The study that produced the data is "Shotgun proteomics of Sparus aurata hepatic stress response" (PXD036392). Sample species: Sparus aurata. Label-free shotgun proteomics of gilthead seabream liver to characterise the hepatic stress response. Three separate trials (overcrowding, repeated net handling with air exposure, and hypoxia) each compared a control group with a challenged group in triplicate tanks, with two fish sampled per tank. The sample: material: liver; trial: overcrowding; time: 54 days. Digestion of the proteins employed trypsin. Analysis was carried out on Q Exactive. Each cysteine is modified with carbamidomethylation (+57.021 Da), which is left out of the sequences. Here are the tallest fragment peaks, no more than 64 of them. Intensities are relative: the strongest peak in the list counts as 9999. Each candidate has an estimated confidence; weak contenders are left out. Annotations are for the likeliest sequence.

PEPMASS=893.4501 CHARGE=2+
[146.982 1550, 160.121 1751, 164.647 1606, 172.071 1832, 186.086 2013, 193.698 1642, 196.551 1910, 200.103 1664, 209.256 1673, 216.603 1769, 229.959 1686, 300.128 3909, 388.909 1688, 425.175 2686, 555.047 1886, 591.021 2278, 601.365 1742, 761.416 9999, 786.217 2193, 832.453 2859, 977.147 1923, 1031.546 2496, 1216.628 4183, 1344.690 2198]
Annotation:
y7	761.416
y8 +A	832.453
y10 +AQ	1031.546
y12 +AN	1216.628
y13 +Q	1344.690
b2 +NG	172.071
b3 +Q	300.128
b5-17	425.175
internal-GQ	186.086
internal-QA	200.103
Best match: NGQAAQANAQAPSGPYIK [90%]
Elemental formula: C76H120N24O26 | Monoisotopic mass: 1784.8806 Da | Mass error: +2.8 ppm | Explained intensity: 57% | Backbone bonds with an ion: 7 of 17 | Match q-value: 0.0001 | Source protein: Synaptosomal-associated protein (snap23, A0A671YTT1) | Protein positions: 129-146 | Organism: Sparus aurata | Residues the ladder does not order: N1-G2, A7-N8, A9-Q10, P12-K18